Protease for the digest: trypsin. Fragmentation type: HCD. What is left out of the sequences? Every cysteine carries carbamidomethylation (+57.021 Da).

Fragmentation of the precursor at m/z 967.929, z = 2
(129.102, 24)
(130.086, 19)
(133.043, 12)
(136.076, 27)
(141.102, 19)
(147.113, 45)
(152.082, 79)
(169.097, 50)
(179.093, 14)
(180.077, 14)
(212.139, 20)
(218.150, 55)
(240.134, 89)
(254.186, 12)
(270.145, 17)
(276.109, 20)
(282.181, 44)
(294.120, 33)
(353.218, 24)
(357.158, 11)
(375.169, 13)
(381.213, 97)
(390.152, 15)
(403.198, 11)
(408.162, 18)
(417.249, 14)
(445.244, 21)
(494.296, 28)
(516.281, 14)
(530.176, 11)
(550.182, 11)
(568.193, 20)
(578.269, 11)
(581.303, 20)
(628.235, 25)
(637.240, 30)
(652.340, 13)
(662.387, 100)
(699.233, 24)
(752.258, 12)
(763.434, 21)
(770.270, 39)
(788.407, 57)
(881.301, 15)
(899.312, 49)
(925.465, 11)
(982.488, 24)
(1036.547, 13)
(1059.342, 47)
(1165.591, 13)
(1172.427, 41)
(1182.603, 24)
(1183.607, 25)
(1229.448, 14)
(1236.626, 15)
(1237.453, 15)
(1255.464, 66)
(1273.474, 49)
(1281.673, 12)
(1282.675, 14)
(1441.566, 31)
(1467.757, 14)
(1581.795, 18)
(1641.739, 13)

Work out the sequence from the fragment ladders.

The 2+ precursor at m/z 967.929 corresponds to a neutral mass of 1933.843 Da.

Take water plus a proton (19.018) as the start and read the y series from the C-terminus:
y1 147.113: +128.095 = K
y2 218.150: +71.037 = A
y3 381.213: +163.063 = Y
y4 494.296: +113.083 = L/I
y6 662.387: +168.091 = a gap that may be A + P (this step gives no order)
y7 763.434: +101.047 = T
y9 1036.547: +273.113 = a gap that may be C(+57.02) + L/I, or S + W (this step gives no order)
y10 1165.591: +129.044 = E
y11 1236.626: +71.035 = A
y(n) 1641.739: +405.113 = a gap that this step does not resolve
From: last y ion; to: whole peptide (MH+); difference: 293.11 = a gap that this step does not resolve

b-ion ladder, read starting at the N-terminus, from a single proton (1.007):
b1 180.077: +179.070 = H with the terminal +42.01
b2 294.120: +114.043 = N
b3 408.162: +114.042 = N
b4 568.193: +160.031 = C(+57.02)
b5 699.233: +131.040 = M
b6 770.270: +71.037 = A
b7 899.312: +129.042 = E
b8 1059.342: +160.030 = C(+57.02)
b9 1172.427: +113.085 = L/I
b10 1273.474: +101.047 = T
b12 1441.566: +168.092 = a gap that may be A + P (this step gives no order)

These steps get as far as [Acetyl]-HNNCMAECLT<gap 168.092>LYAK, leaving the gaps open. Each L may be isoleucine.

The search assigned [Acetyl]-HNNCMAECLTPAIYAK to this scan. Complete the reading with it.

PA accounts for the 168.092 gap (calc. 168.090).
Whole peptide: calculated 1933.848 Da, measured 1933.843.

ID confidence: 99%
Ions assigned: 129.102 y1-H2O, 130.086 y1-NH3, 133.043 Imm-C(cam), 136.076 Imm-Y, 141.102 PA-CO internal, 147.113 y1, 152.082 a1, 169.097 PA internal, 180.077 b1, 218.150 y2, 270.145 TPA internal, 276.109 b2-H2O, 282.181 PAI internal, 294.120 b2, 357.158 CLT-H2O internal, 375.169 CLT internal, 381.213 y3, 390.152 b3-H2O, 408.162 b3, 445.244 PAIY internal, 494.296 y4, 516.281 PAIYA internal, 530.176 b8++, 550.182 b4-H2O, 568.193 b4, 628.235 b10-H2O++, 637.240 b10++, 662.387 y6, 699.233 b5, 752.258 b6-H2O, 763.434 y7, 770.270 b6, 881.301 b7-H2O, 899.312 b7, 1036.547 y9, 1059.342 b8, 1165.591 y10, 1172.427 b9, 1236.626 y11, 1255.464 b10-H2O, 1273.474 b10, 1441.566 b12, 1641.739 y14